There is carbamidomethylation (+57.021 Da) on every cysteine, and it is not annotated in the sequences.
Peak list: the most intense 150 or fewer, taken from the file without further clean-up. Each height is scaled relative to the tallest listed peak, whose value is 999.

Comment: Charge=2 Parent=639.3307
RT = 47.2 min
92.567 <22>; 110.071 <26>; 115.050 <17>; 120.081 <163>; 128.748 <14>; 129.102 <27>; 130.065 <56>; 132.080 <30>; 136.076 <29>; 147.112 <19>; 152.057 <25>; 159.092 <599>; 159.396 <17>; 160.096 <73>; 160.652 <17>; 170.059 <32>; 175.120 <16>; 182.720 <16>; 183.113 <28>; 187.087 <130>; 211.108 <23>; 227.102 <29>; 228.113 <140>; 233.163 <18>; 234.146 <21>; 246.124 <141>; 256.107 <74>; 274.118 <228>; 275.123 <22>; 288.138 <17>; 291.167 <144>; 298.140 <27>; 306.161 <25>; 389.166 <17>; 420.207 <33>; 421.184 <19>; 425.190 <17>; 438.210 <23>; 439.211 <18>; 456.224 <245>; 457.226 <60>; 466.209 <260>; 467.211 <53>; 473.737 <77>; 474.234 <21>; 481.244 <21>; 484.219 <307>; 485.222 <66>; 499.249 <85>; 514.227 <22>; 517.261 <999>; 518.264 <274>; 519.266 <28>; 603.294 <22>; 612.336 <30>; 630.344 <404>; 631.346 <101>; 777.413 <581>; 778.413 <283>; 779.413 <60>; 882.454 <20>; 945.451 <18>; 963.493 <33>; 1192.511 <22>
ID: QVSWFLPEGSK
P(correct): 99%
Modifications: none
Elemental formula: C60H88N14O17
Calculated mass: 1276.6452 Da
Error: +1.3 ppm
Backbone bonds with an ion: 8 of 10
Organism: Homo sapiens
Measured neutral mass: 1276.647 Da
Ions assigned: Imm-F at 120.081 | y1-H2O at 129.102 | y1 at 147.112 | Imm-W at 159.092 | Imm-W+i at 160.096 | b2-NH3 at 211.108 | internal PE at 227.102 | y2 at 234.146 | internal SW-CO at 246.124 | internal SW-H2O at 256.107 | internal SW at 274.118 | internal SW+i at 275.123 | y3 at 291.167 | b3-NH3 at 298.140 | y4 at 420.207 | internal SWF at 421.184 | y8-NH3²⁺ at 473.737 | b4-NH3 at 484.219 | b4-NH3+i at 485.222 | y5-H2O at 499.249 | y5 at 517.261 | y5+i at 518.264 | y5+2i at 519.266 | y6-H2O at 612.336 | y6 at 630.344 | y6+i at 631.346 | y7 at 777.413 | y7+i at 778.413 | y7+2i at 779.413 | y8 at 963.493

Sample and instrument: The sample is from Homo sapiens. The sample: run type: fraction series; strain: Hep3B; material: cells; health: hepatocellular carcinoma; method: Q Exactive, data-dependent LC-MS/MS; fraction: fraction 13. Fragmentation | HCD.